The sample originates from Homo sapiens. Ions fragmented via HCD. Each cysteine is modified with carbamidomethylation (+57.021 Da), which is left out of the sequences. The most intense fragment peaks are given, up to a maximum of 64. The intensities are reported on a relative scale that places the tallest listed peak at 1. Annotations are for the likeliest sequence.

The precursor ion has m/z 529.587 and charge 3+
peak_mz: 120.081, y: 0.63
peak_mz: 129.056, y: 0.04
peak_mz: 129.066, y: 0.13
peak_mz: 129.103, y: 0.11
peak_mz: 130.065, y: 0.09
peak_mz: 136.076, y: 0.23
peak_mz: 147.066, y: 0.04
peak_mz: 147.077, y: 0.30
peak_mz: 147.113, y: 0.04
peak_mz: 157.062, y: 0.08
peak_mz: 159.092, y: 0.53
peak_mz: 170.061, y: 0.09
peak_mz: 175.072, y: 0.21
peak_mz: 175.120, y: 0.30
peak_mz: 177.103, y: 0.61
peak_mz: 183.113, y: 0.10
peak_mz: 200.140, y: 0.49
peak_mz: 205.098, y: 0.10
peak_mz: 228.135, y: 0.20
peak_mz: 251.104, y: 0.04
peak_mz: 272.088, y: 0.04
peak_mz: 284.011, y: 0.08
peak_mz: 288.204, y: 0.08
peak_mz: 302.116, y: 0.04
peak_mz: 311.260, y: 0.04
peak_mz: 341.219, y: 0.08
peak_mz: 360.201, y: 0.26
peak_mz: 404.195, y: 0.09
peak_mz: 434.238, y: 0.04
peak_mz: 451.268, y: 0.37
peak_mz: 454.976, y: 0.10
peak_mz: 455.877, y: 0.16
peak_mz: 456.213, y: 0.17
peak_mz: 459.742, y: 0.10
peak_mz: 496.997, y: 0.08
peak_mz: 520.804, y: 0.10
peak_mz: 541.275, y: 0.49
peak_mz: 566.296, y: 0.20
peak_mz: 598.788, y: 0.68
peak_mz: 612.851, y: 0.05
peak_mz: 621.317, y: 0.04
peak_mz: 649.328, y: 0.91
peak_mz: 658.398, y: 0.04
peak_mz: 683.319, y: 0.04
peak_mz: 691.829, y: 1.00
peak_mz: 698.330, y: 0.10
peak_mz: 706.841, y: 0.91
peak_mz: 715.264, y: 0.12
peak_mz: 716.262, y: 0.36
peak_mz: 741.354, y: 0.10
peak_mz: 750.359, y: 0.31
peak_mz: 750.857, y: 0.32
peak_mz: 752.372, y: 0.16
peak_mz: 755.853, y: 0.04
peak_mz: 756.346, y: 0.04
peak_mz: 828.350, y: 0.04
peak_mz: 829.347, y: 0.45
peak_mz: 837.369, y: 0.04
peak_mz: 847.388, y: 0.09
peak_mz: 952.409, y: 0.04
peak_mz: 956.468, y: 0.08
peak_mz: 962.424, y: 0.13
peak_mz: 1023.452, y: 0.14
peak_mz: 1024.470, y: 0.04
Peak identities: {"175.120": "y1", "288.204": "y2", "451.268": "y3", "566.296": "y4", "752.372": "y5", "956.468": "y7", "649.328": "y10++", "706.841": "y11++", "750.359": "y12++", "175.072": "b2", "434.238": "y3-NH3", "698.330": "y11-NH3++", "741.354": "y12-H2O++", "157.062": "b2-H2O", "272.088": "b3-H2O", "147.077": "a2", "177.103": "int. GF-CO", "205.098": "int. GF", "302.116": "int. WD", "120.081": "imm F", "136.076": "imm Y", "159.092": "imm W", "750.857": "y12++ 13C"}
Proposed peptide: SSDGQRGFWDYIR 0.99
Chemical formula: C70H99N21O22
Calculated monoisotopic mass: 1585.7274 Da
From protein: RUN domain-containing protein 3A (RUNDC3A, Q59EK9)
Position in protein: 86-98
Measured neutral mass: 1585.739 Da